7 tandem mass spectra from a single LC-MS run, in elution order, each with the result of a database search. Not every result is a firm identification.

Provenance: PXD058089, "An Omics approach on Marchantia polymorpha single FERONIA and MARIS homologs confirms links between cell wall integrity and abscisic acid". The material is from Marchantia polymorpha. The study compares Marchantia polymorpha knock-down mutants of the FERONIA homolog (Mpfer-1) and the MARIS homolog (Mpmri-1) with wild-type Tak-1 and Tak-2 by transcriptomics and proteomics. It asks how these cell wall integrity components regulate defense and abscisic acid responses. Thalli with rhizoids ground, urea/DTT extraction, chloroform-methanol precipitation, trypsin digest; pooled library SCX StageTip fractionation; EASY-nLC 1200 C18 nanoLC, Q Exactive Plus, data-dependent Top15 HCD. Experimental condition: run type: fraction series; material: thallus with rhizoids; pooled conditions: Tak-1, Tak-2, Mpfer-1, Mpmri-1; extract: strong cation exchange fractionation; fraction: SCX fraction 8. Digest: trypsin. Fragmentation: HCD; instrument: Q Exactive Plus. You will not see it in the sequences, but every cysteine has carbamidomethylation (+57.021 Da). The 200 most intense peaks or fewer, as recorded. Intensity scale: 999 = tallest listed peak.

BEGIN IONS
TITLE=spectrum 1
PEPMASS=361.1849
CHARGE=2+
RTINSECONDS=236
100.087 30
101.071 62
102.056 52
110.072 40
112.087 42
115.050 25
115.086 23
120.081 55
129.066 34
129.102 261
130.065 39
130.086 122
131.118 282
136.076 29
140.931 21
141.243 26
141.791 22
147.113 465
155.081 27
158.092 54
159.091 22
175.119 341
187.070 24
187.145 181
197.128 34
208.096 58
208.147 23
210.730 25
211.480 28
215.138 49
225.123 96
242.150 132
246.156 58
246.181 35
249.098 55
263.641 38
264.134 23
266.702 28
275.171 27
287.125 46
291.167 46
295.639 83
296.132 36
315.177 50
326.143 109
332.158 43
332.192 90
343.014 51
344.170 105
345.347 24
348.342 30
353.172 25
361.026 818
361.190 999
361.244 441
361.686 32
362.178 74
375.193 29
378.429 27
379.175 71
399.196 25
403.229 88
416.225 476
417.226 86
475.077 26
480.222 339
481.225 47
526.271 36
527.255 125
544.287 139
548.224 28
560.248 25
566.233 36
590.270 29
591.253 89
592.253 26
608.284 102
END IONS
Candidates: unassigned

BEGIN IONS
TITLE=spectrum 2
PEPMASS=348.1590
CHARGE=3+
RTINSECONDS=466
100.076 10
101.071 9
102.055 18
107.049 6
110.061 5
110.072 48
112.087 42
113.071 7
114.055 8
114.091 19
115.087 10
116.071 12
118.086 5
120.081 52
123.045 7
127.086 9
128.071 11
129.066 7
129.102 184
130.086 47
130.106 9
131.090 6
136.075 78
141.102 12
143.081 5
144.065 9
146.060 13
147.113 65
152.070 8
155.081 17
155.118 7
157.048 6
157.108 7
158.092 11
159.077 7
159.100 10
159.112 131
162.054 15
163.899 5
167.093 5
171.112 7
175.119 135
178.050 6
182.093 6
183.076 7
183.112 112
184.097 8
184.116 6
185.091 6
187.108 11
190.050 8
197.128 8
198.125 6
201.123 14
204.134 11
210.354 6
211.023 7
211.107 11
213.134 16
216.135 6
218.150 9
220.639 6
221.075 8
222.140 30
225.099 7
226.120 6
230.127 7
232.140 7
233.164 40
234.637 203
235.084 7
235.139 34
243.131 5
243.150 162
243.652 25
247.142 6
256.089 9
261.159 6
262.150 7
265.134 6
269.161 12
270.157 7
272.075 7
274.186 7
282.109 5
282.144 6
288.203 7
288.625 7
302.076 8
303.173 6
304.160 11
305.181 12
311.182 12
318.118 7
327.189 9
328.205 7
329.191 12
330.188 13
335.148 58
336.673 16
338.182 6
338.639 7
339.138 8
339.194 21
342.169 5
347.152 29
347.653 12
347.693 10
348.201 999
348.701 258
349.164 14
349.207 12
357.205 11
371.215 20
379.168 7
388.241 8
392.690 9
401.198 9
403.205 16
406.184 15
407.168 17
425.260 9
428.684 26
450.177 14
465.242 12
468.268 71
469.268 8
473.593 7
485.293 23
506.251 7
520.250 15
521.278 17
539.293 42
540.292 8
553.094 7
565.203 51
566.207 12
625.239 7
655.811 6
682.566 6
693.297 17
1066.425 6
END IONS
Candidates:
#1 SVYKDDCR | 0.95
PTMs: only the fixed ones
Assigned peaks: 175.12 (y1) | 335.15 (y2) | 450.18 (y3) | 565.20 (y4) | 693.30 (y5) | 428.68 (y6^2) | 187.11 (b2) | 157.11 (y1-H2O) | 158.09 (y1-NH3) | 338.64 (y5-NH3^2) | 159.11 (a2) | 112.09 (imm. R-NH3) | 136.08 (imm. Y) | 566.21 (y4 M+1)

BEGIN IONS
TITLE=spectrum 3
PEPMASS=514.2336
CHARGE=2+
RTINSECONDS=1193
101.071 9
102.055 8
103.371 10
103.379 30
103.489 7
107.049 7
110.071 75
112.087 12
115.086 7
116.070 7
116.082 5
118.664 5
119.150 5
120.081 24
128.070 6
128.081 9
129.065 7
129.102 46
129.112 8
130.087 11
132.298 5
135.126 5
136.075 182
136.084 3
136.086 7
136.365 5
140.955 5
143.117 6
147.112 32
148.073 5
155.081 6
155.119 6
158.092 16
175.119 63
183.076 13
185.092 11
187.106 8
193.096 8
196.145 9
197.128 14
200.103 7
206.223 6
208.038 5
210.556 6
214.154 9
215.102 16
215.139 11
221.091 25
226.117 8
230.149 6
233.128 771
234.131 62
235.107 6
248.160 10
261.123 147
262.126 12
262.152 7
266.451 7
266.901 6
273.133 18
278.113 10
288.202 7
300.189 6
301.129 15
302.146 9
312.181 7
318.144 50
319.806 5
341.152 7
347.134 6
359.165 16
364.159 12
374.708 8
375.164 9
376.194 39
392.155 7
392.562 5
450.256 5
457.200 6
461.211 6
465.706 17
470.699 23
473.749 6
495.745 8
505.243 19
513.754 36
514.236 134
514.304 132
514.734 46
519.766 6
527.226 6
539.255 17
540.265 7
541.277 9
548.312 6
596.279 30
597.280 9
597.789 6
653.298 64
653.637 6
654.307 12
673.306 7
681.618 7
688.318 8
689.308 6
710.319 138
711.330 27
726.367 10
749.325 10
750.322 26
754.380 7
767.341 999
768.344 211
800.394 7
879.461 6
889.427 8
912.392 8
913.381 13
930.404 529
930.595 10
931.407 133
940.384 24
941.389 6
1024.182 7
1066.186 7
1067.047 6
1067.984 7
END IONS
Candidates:
#1 PYGGGGYGGSR | 0.90
PTMs: none
Assigned peaks: 175.12 (y1) | 262.15 (y2) | 376.19 (y4) | 539.26 (y5) | 596.28 (y6) | 653.30 (y7) | 710.32 (y8) | 767.34 (y9) | 930.40 (y10) | 465.71 (y10^2) | 261.12 (b2) | 318.14 (b3) | 375.16 (b4) | 158.09 (y1-NH3) | 302.15 (y3-NH3) | 359.17 (y4-NH3) | 749.33 (y9-H2O) | 750.32 (y9-NH3) | 912.39 (y10-H2O) | 913.38 (y10-NH3) | 233.13 (a2) | 193.10 (int(YG-CO)) | 221.09 (int(YG)) | 278.11 (int(YGG)) | 112.09 (imm. R-NH3) | 129.11 (imm. R) | 136.08 (imm. Y) | 234.13 (a2 M+1) | 262.13 (b2 M+1) | 597.28 (y6 M+1) | 654.31 (y7 M+1) | 768.34 (y9 M+1) | 931.41 (y10 M+1)

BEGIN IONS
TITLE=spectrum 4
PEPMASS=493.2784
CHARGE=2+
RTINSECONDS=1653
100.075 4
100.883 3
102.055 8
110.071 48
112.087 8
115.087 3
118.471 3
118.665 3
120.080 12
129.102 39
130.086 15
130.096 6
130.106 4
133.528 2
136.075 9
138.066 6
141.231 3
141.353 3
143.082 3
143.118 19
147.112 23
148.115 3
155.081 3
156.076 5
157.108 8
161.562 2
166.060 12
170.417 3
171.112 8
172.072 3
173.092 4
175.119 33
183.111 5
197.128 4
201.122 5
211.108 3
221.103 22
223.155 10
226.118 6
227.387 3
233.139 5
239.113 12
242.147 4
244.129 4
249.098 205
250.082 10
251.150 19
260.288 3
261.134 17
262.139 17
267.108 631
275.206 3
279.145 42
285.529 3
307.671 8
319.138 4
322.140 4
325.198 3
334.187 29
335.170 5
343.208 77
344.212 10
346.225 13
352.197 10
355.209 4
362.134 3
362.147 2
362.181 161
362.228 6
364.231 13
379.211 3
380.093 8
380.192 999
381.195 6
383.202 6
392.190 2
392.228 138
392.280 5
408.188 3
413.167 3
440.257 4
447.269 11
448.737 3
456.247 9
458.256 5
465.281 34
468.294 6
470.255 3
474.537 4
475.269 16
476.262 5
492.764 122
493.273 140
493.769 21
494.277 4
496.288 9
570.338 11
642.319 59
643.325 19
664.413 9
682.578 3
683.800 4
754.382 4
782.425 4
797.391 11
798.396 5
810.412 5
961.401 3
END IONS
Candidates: no reliable match

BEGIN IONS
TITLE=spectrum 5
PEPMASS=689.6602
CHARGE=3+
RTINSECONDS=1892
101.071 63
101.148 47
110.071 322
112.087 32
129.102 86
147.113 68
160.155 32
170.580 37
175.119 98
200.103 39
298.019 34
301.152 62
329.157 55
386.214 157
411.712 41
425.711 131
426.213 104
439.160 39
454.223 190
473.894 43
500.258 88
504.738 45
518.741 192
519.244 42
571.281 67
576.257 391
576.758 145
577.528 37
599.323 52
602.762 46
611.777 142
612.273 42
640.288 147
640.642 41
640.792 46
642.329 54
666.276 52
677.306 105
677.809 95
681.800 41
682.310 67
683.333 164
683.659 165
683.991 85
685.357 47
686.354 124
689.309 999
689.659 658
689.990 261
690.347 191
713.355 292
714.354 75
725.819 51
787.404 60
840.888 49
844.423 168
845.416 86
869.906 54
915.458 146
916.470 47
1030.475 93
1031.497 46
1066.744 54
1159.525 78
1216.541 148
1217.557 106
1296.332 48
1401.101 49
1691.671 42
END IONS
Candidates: no peptide assigned

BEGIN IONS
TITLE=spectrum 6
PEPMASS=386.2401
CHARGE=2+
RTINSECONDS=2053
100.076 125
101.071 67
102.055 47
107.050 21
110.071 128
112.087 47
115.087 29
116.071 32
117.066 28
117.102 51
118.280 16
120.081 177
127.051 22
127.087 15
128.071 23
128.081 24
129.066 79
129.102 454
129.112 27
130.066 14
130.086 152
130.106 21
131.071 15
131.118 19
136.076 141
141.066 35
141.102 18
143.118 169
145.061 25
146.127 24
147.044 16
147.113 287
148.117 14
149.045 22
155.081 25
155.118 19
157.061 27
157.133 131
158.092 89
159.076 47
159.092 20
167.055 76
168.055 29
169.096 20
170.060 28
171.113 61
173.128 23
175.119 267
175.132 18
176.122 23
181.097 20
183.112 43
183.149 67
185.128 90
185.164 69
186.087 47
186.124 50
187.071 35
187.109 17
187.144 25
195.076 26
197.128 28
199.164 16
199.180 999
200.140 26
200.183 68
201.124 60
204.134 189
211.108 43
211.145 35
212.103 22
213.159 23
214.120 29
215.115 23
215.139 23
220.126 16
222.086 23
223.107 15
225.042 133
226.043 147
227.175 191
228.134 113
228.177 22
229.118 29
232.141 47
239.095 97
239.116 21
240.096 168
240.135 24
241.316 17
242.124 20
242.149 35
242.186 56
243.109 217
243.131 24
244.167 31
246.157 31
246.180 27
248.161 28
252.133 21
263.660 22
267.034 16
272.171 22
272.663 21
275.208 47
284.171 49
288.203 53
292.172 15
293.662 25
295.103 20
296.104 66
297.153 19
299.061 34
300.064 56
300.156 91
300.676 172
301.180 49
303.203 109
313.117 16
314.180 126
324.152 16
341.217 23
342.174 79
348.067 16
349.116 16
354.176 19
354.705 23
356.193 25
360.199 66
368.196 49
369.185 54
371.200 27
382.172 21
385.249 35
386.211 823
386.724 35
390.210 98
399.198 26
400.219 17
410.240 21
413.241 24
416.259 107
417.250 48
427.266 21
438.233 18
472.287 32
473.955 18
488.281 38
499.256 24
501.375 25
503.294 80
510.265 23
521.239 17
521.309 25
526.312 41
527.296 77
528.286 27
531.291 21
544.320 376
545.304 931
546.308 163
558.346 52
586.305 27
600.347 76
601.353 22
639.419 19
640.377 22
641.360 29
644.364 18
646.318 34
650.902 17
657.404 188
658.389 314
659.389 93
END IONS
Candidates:
#1 LLGANVGK | 0.98
PTMs: none
Assigned peaks: 147.11 (y1) | 204.13 (y2) | 303.20 (y3) | 417.25 (y4) | 488.28 (y5) | 545.30 (y6) | 658.39 (y7) | 227.18 (b2) | 129.10 (y1-H2O) | 130.09 (y1-NH3) | 186.12 (y2-H2O) | 187.11 (y2-NH3) | 400.22 (y4-NH3) | 641.36 (y7-NH3) | 199.18 (a2) | 242.15 (int(LGA)) | 243.11 (int(GAN)) | 356.19 (int(LGAN)) | 148.12 (y1 M+1) | 200.18 (a2 M+1) | 228.18 (b2 M+1) | 546.31 (y6 M+1) | 659.39 (y7 M+1)

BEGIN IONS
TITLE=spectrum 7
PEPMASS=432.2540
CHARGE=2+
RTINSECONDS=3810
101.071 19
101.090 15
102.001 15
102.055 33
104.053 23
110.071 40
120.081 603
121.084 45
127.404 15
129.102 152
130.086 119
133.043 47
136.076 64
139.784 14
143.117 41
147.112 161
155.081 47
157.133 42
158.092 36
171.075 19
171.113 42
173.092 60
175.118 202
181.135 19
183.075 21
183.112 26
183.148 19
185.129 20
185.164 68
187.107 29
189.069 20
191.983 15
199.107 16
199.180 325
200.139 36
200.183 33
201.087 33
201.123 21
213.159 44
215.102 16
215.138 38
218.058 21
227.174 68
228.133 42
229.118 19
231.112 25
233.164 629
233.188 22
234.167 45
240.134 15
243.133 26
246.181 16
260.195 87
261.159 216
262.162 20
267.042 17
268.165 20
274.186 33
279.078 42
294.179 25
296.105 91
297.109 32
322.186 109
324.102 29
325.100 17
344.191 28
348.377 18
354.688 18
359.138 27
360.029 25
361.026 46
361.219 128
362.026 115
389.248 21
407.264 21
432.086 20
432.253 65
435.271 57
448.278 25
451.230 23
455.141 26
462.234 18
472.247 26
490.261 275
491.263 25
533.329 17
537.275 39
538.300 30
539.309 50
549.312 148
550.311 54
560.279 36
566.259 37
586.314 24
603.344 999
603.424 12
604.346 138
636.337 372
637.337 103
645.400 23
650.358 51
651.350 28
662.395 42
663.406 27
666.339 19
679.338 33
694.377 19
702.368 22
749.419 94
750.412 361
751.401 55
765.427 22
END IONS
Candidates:
#1 LFLESVR | 0.95
PTMs: none
Assigned peaks: 175.12 (y1) | 274.19 (y2) | 361.22 (y3) | 490.26 (y4) | 603.34 (y5) | 750.41 (y6) | 261.16 (b2) | 158.09 (y1-NH3) | 344.19 (y3-NH3) | 472.25 (y4-H2O) | 586.31 (y5-NH3) | 233.16 (a2) | 432.25 (parent^2) | 187.11 (int(SV)) | 215.14 (int(LE-CO)) | 243.13 (int(LE)) | 102.06 (imm. E) | 120.08 (imm. F) | 121.08 (imm. F M+1) | 234.17 (a2 M+1) | 262.16 (b2 M+1) | 491.26 (y4 M+1) | 604.35 (y5 M+1)